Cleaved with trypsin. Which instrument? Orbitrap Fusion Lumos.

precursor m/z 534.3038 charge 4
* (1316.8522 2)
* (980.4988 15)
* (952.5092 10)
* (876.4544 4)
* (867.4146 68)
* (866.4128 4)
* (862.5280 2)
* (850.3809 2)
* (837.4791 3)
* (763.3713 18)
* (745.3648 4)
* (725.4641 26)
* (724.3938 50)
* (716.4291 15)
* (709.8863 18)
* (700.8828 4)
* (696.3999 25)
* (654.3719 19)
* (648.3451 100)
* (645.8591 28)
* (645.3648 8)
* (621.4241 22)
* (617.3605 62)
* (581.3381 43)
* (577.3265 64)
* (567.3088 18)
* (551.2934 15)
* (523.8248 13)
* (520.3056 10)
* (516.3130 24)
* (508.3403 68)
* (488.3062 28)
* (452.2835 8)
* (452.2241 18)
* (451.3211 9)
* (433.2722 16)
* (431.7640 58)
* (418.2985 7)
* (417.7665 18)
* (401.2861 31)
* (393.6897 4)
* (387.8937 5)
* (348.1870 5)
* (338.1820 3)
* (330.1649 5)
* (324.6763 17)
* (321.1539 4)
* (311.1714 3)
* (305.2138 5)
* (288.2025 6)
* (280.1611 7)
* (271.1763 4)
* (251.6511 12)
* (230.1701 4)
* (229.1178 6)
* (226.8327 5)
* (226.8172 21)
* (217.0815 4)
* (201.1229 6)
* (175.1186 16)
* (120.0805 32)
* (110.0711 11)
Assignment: (+304.21)-LIGHHIADEQVTDILR (0.99)
Formula: C88[13C]7H157N25[15N]2O28; Neutral mass: 2133.186 Da
Peak annotations:
* (1316.8522 2) none
* (980.4988 15) none
* (952.5092 10) none
* (876.4544 4) none
* (867.4146 68) none
* (866.4128 4) none
* (862.5280 2) b5
* (850.3809 2) none
* (837.4791 3) none
* (763.3713 18) none
* (745.3648 4) none
* (725.4641 26) b4
* (724.3938 50) none
* (716.4291 15) y6
* (709.8863 18) b10²⁺
* (700.8828 4) b10-H2O²⁺
* (696.3999 25) none
* (654.3719 19) none
* (648.3451 100) none
* (645.8591 28) b9²⁺
* (645.3648 8) none
* (621.4241 22) none
* (617.3605 62) y5
* (581.3381 43) b8²⁺
* (577.3265 64) none
* (567.3088 18) none
* (551.2934 15) none
* (523.8248 13) b7²⁺
* (520.3056 10) none
* (516.3130 24) y4
* (508.3403 68) none
* (488.3062 28) b6²⁺
* (452.2835 8) none
* (452.2241 18) none
* (451.3211 9) none
* (433.2722 16) none
* (431.7640 58) b5²⁺
* (418.2985 7) b1
* (417.7665 18) none
* (401.2861 31) y3
* (393.6897 4) none
* (387.8937 5) b8³⁺
* (348.1870 5) none
* (338.1820 3) none
* (330.1649 5) int. TDI
* (324.6763 17) none
* (321.1539 4) none
* (311.1714 3) none
* (305.2138 5) cleaved tag
* (288.2025 6) y2
* (280.1611 7) none
* (271.1763 4) y2-NH3
* (251.6511 12) none
* (230.1701 4) none
* (229.1178 6) none
* (226.8327 5) none
* (226.8172 21) none
* (217.0815 4) none
* (201.1229 6) none
* (175.1186 16) y1
* (120.0805 32) none
* (110.0711 11) imm. H
Probable second peptide in the scan: (+304.21)-QSGFLDPVNYR (3+), giving y2 338.1820, y3 452.2241, b2 520.3056, y4 551.2934, b3 577.3265, y5 648.3451, b4 724.3938, y6 763.3713, b5 837.4791, y7 876.4544, b6 952.5092